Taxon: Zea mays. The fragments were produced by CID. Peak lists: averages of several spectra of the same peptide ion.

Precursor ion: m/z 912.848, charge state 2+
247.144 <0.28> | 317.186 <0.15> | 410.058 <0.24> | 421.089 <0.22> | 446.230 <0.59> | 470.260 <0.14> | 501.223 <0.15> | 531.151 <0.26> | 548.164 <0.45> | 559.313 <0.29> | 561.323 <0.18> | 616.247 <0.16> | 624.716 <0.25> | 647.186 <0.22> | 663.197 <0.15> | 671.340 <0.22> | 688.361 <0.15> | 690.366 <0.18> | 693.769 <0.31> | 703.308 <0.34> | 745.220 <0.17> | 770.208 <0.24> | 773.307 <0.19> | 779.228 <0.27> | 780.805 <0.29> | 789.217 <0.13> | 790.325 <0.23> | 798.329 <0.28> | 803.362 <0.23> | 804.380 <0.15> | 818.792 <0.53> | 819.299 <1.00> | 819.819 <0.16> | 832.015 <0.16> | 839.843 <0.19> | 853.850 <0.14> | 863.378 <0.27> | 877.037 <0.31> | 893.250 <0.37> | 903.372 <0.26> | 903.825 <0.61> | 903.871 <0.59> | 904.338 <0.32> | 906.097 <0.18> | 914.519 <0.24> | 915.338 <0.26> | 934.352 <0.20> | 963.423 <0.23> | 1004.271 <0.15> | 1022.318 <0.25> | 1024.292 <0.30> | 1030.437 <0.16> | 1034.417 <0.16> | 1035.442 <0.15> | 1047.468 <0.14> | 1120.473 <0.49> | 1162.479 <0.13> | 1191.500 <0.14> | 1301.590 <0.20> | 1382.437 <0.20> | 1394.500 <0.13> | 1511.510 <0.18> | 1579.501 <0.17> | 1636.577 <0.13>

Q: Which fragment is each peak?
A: 819.299 y14++ isotope, 903.825 prec-H2O++, 446.230 y4+, 818.792 y14++, 548.164 b5+, 893.250 b8+, 904.338 prec-NH3++, 559.313 y5+, 1022.318 b9+, 803.362 y7+, 671.340 y6-NH3+, 1579.501 b14+, 1030.437 y9-NH3+, 317.186 y3+, 663.197 b6+, 1004.271 b9-H2O+, 688.361 y6+, 1047.468 y9+, 1162.479 y10+, 1636.577 y14+

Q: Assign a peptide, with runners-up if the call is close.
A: STEDDDDDEDEIEAAR, high, 99%

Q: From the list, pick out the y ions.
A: y3, y4, y5, y6, y7, y9, y10 and y14.

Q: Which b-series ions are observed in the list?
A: b5, b6, b8, b9 and b14.

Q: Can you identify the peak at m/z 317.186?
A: That's y3+ at m/z 317.186, in other words the last 3 residues (AAR), charge 1+.